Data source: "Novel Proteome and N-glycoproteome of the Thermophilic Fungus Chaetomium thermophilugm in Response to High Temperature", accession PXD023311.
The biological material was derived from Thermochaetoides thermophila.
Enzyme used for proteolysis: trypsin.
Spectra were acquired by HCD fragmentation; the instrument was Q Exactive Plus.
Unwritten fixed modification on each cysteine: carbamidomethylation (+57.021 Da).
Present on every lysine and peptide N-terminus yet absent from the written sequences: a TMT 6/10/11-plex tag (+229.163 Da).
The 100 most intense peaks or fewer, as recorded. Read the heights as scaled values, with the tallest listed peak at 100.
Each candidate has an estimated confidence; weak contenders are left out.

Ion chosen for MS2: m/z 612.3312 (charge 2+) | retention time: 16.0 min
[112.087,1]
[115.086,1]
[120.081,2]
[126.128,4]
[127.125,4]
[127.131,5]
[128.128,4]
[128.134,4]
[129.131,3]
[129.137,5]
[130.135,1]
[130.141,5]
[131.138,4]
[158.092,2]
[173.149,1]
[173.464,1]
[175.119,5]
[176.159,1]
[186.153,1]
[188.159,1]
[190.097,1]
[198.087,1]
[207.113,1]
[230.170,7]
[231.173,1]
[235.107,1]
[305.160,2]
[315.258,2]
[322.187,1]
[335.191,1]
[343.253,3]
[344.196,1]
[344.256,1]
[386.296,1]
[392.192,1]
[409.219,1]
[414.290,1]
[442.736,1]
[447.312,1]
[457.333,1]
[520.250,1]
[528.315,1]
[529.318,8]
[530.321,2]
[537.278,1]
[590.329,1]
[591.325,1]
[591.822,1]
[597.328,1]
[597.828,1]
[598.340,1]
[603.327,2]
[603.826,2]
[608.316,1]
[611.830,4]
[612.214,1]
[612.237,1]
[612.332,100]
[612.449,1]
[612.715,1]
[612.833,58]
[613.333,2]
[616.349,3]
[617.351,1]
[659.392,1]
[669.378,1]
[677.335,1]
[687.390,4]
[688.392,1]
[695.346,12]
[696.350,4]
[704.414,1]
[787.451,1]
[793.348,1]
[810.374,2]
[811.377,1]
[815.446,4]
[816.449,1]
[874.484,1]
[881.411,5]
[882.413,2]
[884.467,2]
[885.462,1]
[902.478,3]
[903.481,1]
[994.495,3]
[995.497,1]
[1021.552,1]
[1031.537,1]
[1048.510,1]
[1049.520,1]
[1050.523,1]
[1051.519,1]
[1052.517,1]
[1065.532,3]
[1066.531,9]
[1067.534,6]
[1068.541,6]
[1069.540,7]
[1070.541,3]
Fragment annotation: 112.087 = imm R-NH3, 120.081 = imm F, 126.128 = reporter, 127.125 = reporter, 127.131 = reporter, 128.128 = reporter, 128.134 = reporter, 129.131 = reporter, 129.137 = reporter, 130.135 = reporter, 130.141 = reporter, 131.138 = reporter, 158.092 = y1-NH3, 175.119 = y1, 207.113 = internal SF-CO, 230.170 = whole tag, 231.173 = whole tag isotope, 235.107 = internal SF, 305.160 = y2-NH3, 315.258 = a1, 322.187 = y2, 343.253 = b1, 344.256 = b1 isotope, 386.296 = a2, 392.192 = y3-NH3, 409.219 = y3, 414.290 = b2, 520.250 = y4-NH3, 529.318 = b3, 530.321 = b3 isotope, 537.278 = y4, 598.340 = b4-H2O, 603.327 = prec-H2O²⁺, 603.826 = prec-H2O²⁺ isotope, 608.316 = y5, 612.332 = prec²⁺, 612.833 = prec²⁺ isotope, 613.333 = prec²⁺ 2nd isotope, 616.349 = b4, 617.351 = b4 isotope, 659.392 = a5, 669.378 = b5-H2O, 677.335 = y6-H2O, 687.390 = b5, 688.392 = b5 isotope, 695.346 = y6, 696.350 = y6 isotope, 787.451 = a6, 793.348 = y7-NH3, 810.374 = y7, 811.377 = y7 isotope, 815.446 = b6, 816.449 = b6 isotope, 874.484 = a7, 881.411 = y8, 882.413 = y8 isotope, 884.467 = b7-H2O, 902.478 = b7, 903.481 = b7 isotope, 1031.537 = b8-H2O
Suggested sequence: LADSAQSFR (0.99)
Chemical formula: C50[13C]4H87N14[15N]O17
Monoisotopic mass: 1222.6509 Da
Mass error: -2.5 ppm
Explained intensity: 83%
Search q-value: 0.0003
From protein: V-SNARE coiled-coil homology domain-containing protein (CTHT_0014800, G0S1U0)
Residues: 63-71